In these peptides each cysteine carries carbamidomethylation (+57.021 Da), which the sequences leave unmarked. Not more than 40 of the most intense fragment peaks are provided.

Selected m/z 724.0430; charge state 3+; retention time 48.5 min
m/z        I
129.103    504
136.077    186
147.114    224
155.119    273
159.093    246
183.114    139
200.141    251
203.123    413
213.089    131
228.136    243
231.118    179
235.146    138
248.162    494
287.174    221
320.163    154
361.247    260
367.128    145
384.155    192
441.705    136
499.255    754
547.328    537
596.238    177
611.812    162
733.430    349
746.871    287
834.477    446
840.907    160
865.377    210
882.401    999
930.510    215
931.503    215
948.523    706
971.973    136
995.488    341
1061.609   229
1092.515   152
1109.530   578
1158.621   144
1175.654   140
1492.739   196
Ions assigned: 147.114 -> y1 +K, 248.162 -> y2 +T, 361.247 -> y3 +L, 547.328 -> y4 +W, 733.430 -> y6 +SV, 834.477 -> y7 +T, 948.523 -> y8 +N, 1061.609 -> y9 +L, 1175.654 -> y10 +N, 200.141 -> b2 +KA, 287.174 -> b3 +S, 499.255 -> b5 +PD, 882.401 -> b9, 441.705 -> b9^2, 995.488 -> b10 +L, 1109.530 -> b11 +N, 611.812 -> b12^2 +L, 129.103 -> y1-18, 930.510 -> y8-18, 931.503 -> y8-17, 1158.621 -> y10-17, 183.114 -> b2-17, 865.377 -> b9-17, 213.089 -> int PD, 228.136 -> int LN, 384.155 -> int DPNG, 596.238 -> int PDPNGD, 159.093 -> immonium W
Leading candidate: KASPDPNGDLNLNTSVWLTK
Reliability: 99%
Modifications: none
Elemental formula: C95H152N26O32
Theoretical neutral mass: 2169.1066 Da
Error: +0.3 ppm
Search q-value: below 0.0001
From protein: Small ribosomal subunit protein uS9m (LOC113495099, A0A7E5VMG1)
Organism: Trichoplusia ni
Precursor neutral mass: 2169.107 Da
Residues whose order the peaks leave open: K1-A2, P4-D5, P6-D9, S15-V16

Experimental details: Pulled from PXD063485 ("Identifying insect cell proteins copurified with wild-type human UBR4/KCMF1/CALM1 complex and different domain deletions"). The sample derives from Trichoplusia ni. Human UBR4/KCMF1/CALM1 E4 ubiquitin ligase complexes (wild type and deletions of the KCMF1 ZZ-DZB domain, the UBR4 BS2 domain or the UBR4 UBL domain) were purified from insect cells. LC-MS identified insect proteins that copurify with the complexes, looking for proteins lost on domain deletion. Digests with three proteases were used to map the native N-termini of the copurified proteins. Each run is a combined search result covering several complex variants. Experimental condition: strain: High Five cells; material: purified recombinant human UBR4/KCMF1/CALM1 complex with copurified insect proteins; extract: HisTrap affinity and size-exclusion purification. Digestion was done with trypsin. Peptides were fragmented with HCD and the spectra were recorded on Orbitrap Exploris 480.